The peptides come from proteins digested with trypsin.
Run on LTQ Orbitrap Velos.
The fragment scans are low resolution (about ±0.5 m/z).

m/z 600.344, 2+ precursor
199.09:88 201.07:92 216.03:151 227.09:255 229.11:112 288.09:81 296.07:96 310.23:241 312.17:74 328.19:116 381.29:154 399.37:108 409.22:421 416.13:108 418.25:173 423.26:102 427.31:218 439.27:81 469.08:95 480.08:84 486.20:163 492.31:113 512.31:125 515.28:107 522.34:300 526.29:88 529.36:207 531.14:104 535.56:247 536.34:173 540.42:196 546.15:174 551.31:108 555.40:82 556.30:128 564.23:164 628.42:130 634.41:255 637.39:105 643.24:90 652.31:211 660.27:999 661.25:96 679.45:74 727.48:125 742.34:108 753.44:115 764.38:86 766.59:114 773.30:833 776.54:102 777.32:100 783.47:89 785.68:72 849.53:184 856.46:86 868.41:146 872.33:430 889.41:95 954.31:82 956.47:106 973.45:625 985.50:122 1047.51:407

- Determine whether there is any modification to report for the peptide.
  No.

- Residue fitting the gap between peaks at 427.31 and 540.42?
  It works out to 113.11, which fits leucine or isoleucine (L/I) (residue mass 113.08).

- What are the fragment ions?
  418.25 (y3) | 546.15 (y4) | 660.27 (y5) | 773.30 (y6) | 872.33 (y7) | 973.45 (y8) | 227.09 (b2) | 328.19 (b3) | 427.31 (b4) | 540.42 (b5) | 643.24 (y5-NH3) | 956.47 (y8-NH3) | 310.23 (b3-H2O) | 409.22 (b4-H2O) | 522.34 (b5-H2O) | 637.39 (b6-NH3) | 764.38 (b7-H2O) | 199.09 (a2) | 661.25 (y5 13C)

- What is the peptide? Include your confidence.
  ILTVLNQNER
Posterior probability: 99%

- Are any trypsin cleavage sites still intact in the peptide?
  Count: 0.